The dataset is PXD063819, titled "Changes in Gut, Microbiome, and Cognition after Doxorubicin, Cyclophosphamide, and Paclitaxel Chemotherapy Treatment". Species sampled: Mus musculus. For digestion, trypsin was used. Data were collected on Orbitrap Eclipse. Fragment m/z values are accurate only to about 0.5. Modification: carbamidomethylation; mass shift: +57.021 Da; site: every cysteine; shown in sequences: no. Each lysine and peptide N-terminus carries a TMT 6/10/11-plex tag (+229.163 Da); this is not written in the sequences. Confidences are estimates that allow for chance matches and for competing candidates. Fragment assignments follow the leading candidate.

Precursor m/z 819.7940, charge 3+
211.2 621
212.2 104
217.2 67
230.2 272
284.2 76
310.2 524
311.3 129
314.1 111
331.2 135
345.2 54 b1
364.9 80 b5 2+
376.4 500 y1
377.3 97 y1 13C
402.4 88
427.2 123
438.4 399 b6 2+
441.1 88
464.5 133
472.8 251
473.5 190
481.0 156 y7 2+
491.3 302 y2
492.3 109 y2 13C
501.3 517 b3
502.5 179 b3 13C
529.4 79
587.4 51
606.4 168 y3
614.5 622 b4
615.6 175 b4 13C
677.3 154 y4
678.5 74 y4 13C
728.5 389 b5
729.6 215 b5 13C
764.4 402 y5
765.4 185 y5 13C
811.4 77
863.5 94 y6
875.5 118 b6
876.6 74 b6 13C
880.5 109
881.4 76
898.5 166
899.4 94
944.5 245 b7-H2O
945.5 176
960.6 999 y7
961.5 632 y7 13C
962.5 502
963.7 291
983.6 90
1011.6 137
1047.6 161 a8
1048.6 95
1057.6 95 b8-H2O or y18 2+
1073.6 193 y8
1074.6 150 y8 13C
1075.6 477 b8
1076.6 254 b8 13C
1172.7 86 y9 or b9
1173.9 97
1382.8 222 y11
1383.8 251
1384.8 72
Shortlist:
- DGVINM(ox)SIPIVLPVSADDK | very strong, 99%
PTMs: oxidation on M6
Chemical formula: C103[13C]8H187N23[15N]2O34S
Theoretical neutral mass: 2456.3602 Da
Explained intensity: 62%
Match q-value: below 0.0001
Order taken from the database: G2-V3, S7-I8, P9-V11